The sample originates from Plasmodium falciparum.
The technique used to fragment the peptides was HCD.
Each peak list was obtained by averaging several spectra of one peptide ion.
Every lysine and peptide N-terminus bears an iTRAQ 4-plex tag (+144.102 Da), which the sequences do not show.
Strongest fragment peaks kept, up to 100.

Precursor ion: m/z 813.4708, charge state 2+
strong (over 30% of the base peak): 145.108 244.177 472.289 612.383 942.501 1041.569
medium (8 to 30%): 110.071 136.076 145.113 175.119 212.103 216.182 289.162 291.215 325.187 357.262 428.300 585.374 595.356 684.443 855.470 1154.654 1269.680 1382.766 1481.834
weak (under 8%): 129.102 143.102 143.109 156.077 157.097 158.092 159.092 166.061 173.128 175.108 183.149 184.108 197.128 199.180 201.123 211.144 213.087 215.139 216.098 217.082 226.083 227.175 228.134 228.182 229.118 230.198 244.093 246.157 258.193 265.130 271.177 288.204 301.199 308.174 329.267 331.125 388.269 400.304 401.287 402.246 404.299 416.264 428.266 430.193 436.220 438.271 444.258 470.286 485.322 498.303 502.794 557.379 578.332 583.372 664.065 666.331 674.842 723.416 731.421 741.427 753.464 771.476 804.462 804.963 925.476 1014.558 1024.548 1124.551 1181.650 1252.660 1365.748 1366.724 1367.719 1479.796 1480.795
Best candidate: VIDIVSNEPNLLR
Match confidence: 99%
Next best: nothing close
Modified residues: only the fixed ones | Chemical formula: C69[13C]3H124N19[15N]O22 | Share of listed intensity explained: 73% | Residues whose order the peaks leave open: P9-N10
Assigned peaks: 175.119 -> y1 | 288.204 -> y2 | 401.287 -> y3 | 612.383 -> y5 | 741.427 -> y6 | 855.470 -> y7 | 942.501 -> y8 | 1041.569 -> y9 | 1154.654 -> y10 | 1269.680 -> y11 | 1382.766 -> y12 | 244.177 -> b1 | 357.262 -> b2 | 472.289 -> b3 | 585.374 -> b4 | 684.443 -> b5 | 771.476 -> b6 | 1014.558 -> b8 | 158.092 -> y1-NH3 | 271.177 -> y2-NH3 | 498.303 -> y4-NH3 | 595.356 -> y5-NH3 | 723.416 -> y6-H2O | 925.476 -> y8-NH3 | 1024.548 -> y9-NH3 | 1252.660 -> y11-NH3 | 1365.748 -> y12-NH3 | 753.464 -> b6-H2O | 216.182 -> a1 | 329.267 -> a2 | 557.379 -> a4 | 804.462 -> p-H2O 2+ | 804.963 -> p-NH3 2+ | 184.108 -> int PN-CO | 199.180 -> int LL-CO | 201.123 -> int ID-CO | 212.103 -> int PN | 216.098 -> int NE-CO | 226.083 -> int NE-H2O | 227.175 -> int LL | 228.134 -> int NL | 229.118 -> int ID | 244.093 -> int NE | 325.187 -> int PNL | 331.125 -> int SNE | 430.193 -> int VSNE | 438.271 -> int PNLL | 145.108 -> intact tag